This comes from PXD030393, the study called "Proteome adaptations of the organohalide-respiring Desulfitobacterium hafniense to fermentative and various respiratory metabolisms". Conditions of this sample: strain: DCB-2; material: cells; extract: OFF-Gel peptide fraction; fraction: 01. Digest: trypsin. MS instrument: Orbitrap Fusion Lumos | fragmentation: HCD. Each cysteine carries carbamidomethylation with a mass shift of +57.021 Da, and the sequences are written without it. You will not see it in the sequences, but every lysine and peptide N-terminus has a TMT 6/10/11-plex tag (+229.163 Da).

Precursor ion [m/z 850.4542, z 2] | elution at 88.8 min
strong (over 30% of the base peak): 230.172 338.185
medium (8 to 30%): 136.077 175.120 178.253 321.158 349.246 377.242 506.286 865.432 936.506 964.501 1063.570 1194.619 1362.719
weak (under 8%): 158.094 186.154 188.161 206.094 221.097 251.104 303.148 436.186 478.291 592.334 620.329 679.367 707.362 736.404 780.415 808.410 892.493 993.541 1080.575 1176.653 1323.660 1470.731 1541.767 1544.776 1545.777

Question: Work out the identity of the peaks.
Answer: 136.08: immonium Y, 158.09: y1-NH3, 175.12: y1, 230.17: tag ion, 321.16: y2-NH3, 338.19: y2, 349.25: a1, 377.24: b1, 436.19: y3-NH3, 478.29: a2, 506.29: b2, 592.33: a3, 620.33: b3, 679.37: a4, 707.36: b4, 736.40: y6, 780.42: a5, 808.41: b5, 865.43: b6, 892.49: y8, 936.51: a7, 964.50: b7, 993.54: y9, 1063.57: b8, 1080.58: y10, 1176.65: b9, 1194.62: y11, 1323.66: y12, 1362.72: b11

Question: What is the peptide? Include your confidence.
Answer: FQ[+0.9840]NSTGVVLADYR
Posterior probability: 99%

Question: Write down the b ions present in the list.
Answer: b1, b2, b3, b4, b5, b6, b7, b8, b9 and b11.

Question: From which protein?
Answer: Large ribosomal subunit protein uL10 (rplJ, B8G1V2), residues 18 to 30.

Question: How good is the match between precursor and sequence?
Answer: theoretical_mz=850.4463; error=+9.3 ppm.

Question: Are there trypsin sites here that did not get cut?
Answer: No, none.